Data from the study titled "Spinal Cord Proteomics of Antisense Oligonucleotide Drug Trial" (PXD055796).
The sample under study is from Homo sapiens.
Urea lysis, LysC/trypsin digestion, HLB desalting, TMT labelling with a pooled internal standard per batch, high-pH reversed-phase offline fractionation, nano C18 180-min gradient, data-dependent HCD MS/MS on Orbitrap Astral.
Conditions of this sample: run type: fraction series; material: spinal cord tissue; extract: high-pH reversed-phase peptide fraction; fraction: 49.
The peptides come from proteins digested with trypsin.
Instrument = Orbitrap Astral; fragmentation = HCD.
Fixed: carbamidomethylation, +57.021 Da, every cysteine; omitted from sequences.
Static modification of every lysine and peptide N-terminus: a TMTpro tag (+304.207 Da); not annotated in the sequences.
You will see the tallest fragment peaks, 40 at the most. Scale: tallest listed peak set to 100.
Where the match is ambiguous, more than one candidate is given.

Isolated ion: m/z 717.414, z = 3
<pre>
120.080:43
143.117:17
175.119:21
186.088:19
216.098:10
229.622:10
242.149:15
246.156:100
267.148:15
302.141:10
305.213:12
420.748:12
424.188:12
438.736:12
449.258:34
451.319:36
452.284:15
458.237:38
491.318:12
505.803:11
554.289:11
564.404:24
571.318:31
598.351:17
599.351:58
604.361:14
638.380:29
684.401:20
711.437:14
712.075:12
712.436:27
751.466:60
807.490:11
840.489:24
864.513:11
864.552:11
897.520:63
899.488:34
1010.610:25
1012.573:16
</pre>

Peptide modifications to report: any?
No reportable modification.

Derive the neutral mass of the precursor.
Result 2149.220 Da; calc: (m/z − 1.00728) × 3.

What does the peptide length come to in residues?
The peptide has 16 residues.

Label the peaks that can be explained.
* 175.119 = y1 +R
* 246.156 = y2 +A
* 458.237 = y4 +PD
* 229.622 = y4^2+
* 571.318 = y5 +L
* 684.401 = y6 +I
* 899.488 = y8 +NT
* 1012.573 = y9 +L
* 452.284 = b1 +F
* 599.351 = b2 +F
* 712.436 = b3 +L
* 840.489 = b4 +Q
* 897.520 = b5 +G
* 1010.610 = b6 +I
* 554.289 = y5-NH3
* 186.088 = QG internal
* 216.098 = NT internal
* 242.149 = LQ internal
* 120.080 = imm F
* 305.213 = tag ion

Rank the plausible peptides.
- FFLQGIQLNTILPDAR [confident]

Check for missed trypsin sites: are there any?
None.